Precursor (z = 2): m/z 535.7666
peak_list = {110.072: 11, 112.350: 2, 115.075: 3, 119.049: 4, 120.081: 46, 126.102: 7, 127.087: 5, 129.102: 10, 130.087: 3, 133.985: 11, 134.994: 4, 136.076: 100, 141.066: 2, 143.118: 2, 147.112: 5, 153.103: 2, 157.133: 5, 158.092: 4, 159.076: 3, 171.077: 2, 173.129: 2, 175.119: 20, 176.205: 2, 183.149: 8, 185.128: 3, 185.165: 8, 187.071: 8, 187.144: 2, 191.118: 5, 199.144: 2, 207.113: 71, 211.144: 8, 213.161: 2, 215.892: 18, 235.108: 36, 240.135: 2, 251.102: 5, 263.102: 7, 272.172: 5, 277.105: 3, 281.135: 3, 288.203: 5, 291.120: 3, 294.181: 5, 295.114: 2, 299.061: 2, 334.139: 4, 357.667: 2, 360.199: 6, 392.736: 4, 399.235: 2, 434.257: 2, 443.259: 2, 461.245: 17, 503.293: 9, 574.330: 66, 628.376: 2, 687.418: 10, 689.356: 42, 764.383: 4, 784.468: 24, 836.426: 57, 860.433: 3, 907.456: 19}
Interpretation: YAFDASQLR (very strong, 99%)
PTMs: none
Chemical formula: C48H71N13O15
Theoretical neutral mass: 1069.5193 Da
Precursor error: -0.6 ppm
Intensity explained: 67%
Bond coverage: 7 of 8
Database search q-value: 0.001
Source protein: Helicase ATP-binding domain-containing protein (LOC100845695, I1ICZ5)
Position in protein: 497-505
Protein's organism: Brachypodium distachyon
Residues the ladder does not order: S6-Q7
Identified fragments: 175.119 [y1 +R], 288.203 [y2 +L], 503.293 [y4 +SQ], 574.330 [y5 +A], 689.356 [y6 +D], 836.426 [y7 +F], 907.456 [y8 +A], 235.108 [b2 +YA], 158.092 [y1-NH3], 399.235 [y3-NH3], 207.113 [a2], 141.066 [internal AS-H2O], 159.076 [internal AS], 187.071 [internal DA], 263.102 [internal FD], 334.139 [internal AFD], 120.081 [immonium F], 136.076 [immonium Y]

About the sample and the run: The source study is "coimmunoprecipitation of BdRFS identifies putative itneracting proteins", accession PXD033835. Species sampled: Brachypodium distachyon. Experimental condition: material: leaf; health: healthy; extract: co-immunoprecipitation eluate, in-gel trypsin digest. Digestion protease: trypsin. Measured on Q Exactive HF. These are deconvoluted peaks, so an ion of higher charge, the precursor included, can appear at its 1+ m/z.